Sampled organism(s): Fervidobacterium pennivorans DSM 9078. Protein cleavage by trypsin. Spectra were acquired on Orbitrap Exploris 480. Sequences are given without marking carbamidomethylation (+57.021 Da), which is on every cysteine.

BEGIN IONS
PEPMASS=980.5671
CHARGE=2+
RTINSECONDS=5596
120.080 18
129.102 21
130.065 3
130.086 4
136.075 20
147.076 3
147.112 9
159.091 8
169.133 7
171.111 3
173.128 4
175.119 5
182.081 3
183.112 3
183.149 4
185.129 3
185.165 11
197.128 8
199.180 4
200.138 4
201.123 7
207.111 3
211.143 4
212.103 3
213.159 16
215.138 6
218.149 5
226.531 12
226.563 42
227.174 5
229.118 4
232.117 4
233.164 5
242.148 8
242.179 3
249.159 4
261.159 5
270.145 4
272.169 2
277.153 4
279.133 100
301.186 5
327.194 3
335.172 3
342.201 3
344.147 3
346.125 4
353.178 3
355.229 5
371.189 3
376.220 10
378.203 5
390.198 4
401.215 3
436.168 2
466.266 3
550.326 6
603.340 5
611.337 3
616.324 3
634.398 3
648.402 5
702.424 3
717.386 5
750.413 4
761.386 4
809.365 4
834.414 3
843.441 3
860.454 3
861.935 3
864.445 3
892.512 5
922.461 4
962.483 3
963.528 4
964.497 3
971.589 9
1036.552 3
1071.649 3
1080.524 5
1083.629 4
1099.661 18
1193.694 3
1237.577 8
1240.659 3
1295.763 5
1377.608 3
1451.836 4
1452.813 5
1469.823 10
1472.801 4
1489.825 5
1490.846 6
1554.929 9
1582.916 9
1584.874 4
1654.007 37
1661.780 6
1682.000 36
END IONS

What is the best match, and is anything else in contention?
IVYINVIRQPVSSIVPY
Conf.: high, 99%

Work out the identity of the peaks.
136.075 is imm. Y; 182.081 is y1; 185.165 is a2; 213.159 is b2; 279.133 is y2; 371.189 is internal PVSS; 376.220 is b3; 378.203 is y3; 550.326 is b9(2+); 603.340 is b5; 648.402 is b11(2+); 702.424 is b6; 971.589 is b8; 1099.661 is b9; 1295.763 is b11; 1451.836 is b13-H2O; 1452.813 is b13-NH3; 1469.823 is b13; 1554.929 is a14; 1582.916 is b14; 1654.007 is a15; 1682.000 is b15

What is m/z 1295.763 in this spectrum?
That peak, m/z 1295.763, is b11: the first 11 residues (IVYINVIRQPV), charge 1+.

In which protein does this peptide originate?
Uncharacterized protein (Ferpe_1343, H9UD27), residues 501 to 517.